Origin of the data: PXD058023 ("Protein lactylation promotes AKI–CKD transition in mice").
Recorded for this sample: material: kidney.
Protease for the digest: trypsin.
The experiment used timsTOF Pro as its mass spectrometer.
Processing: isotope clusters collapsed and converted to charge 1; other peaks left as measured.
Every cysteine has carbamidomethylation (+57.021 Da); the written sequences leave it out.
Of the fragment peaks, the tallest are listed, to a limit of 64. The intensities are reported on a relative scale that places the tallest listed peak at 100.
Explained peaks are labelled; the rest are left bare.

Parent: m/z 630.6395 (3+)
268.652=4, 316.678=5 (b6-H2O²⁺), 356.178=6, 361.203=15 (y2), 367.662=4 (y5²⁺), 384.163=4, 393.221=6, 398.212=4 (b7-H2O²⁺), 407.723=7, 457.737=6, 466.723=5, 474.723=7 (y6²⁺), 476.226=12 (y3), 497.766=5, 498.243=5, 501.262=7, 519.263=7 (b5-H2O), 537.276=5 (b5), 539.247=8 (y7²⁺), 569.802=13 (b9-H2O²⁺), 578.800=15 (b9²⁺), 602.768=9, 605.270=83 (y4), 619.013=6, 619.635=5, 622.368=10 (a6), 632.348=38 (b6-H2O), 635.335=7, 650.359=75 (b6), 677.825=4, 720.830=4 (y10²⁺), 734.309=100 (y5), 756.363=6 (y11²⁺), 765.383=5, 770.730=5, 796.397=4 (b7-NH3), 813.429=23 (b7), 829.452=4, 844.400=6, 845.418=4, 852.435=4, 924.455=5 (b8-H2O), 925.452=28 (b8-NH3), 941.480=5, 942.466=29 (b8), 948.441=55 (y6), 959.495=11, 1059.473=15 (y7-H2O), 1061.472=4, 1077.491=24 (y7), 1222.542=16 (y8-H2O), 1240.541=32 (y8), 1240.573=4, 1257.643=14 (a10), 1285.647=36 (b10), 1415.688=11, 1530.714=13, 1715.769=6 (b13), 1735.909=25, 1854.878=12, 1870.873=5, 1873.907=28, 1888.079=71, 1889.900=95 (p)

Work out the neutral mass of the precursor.
The calculation (m/z − 1.00728) × 3 returns 1888.897 Da.

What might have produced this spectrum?
QHLASIYEK(hib)EEDWR [0.90]

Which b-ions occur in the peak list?
b5, b6, b7, b8, b9, b10 and b13.

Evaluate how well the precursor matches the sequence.
A theoretical m/z of 630.6391 puts the error at +0.6 ppm.

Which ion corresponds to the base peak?
The signal at m/z 734.309 is annotated y5: the last 5 residues (EEDWR), charge 1+.